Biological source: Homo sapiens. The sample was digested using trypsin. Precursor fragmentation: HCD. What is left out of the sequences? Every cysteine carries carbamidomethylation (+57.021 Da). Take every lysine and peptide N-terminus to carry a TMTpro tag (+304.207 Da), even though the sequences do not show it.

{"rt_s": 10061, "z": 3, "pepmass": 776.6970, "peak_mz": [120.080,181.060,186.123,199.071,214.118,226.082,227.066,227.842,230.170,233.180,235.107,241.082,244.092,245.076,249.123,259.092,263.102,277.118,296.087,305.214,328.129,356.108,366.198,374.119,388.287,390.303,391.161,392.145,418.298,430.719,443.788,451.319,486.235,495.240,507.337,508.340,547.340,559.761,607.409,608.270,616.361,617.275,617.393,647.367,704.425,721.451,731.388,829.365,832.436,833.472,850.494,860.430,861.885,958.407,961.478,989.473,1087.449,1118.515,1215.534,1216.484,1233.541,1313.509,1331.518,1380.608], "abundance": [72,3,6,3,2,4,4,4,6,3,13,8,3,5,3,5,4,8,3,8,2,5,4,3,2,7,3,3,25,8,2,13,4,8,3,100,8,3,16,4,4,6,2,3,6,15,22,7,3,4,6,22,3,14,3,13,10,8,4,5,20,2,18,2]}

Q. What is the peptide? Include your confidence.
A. IES[+79.9663]DEEEDFENVGK (almost certain, 99%)

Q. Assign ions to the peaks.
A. 451.32 (y1) | 508.34 (y2) | 607.41 (y3) | 721.45 (y4) | 850.49 (y5) | 418.30 (b1) | 547.34 (b2) | 829.37 (b4) | 958.41 (b5) | 1087.45 (b6) | 1216.48 (b7) | 1331.52 (b8) | 704.43 (y4-NH3) | 833.47 (y5-NH3) | 616.36 (b3-H3PO4) | 731.39 (b4-H3PO4) | 860.43 (b5-H3PO4) | 989.47 (b6-H3PO4) | 1118.52 (b7-H3PO4) | 1233.54 (b8-H3PO4) | 1313.51 (b8-H2O) | 1380.61 (b9-H3PO4) | 390.30 (a1) | 186.12 (int. NV-CO) | 214.12 (int. NV) | 226.08 (int. EN-H2O) | 227.07 (int. DE-H2O) | 235.11 (int. DF-CO) | 241.08 (int. EE-H2O) | 244.09 (int. EN) | 245.08 (int. DE) | 249.12 (int. FE-CO) | 259.09 (int. EE) | 263.10 (int. DF) | 277.12 (int. FE) | 356.11 (int. DEE-H2O) | 374.12 (int. DEE) | 391.16 (int. FEN) | 392.15 (int. EDF) | 120.08 (F immonium) | 305.21 (intact tag)

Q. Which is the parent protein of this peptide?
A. Remodeling and spacing factor 1 (RSF1, Q96T23), residues 1343 to 1356.

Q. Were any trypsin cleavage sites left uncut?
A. None.

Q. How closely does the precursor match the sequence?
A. The mass error is -0.5 ppm, as the calculated m/z is 776.6974.